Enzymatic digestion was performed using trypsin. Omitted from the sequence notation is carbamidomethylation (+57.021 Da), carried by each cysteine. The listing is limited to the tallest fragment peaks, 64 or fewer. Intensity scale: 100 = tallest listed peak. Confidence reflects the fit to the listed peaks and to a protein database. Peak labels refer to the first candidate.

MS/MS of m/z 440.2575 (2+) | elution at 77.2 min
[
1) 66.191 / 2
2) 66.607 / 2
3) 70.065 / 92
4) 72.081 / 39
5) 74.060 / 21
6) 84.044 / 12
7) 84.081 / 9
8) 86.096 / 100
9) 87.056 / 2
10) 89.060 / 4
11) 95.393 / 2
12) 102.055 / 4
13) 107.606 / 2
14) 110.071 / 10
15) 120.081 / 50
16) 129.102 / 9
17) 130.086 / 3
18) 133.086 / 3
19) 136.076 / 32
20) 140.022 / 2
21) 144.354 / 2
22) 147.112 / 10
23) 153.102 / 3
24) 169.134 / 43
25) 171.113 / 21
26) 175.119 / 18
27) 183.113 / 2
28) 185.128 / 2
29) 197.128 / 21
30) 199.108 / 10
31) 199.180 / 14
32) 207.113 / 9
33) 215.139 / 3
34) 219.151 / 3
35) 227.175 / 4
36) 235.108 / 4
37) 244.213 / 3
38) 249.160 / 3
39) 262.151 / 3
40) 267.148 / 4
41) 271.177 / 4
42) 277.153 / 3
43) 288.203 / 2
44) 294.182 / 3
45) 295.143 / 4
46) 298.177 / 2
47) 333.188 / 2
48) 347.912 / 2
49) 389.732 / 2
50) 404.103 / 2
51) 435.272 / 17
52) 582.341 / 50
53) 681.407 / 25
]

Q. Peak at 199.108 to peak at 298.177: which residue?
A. It works out to 99.069, which fits valine (V) (residue mass 99.068).

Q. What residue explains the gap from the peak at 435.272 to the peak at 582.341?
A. It works out to 147.069, which fits phenylalanine (F) (residue mass 147.068).

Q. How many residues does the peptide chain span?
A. Its length is 7 residues.

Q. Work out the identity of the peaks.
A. {"175.119": "y1 +R", "288.203": "y2 +I", "435.272": "y3 +F", "582.341": "y4 +F", "681.407": "y5 +V", "389.732": "y6++ +P", "199.108": "b2 +TP", "298.177": "b3 +V", "271.177": "y2-NH3", "74.060": "a1", "171.113": "a2", "169.134": "int(PV-CO)", "197.128": "int(PV)", "267.148": "int(FF-CO)", "295.143": "int(FF)", "70.065": "immonium P", "72.081": "immonium V", "86.096": "immonium L/I", "120.081": "immonium F"}

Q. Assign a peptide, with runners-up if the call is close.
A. TPVFFIR (confidence 99%)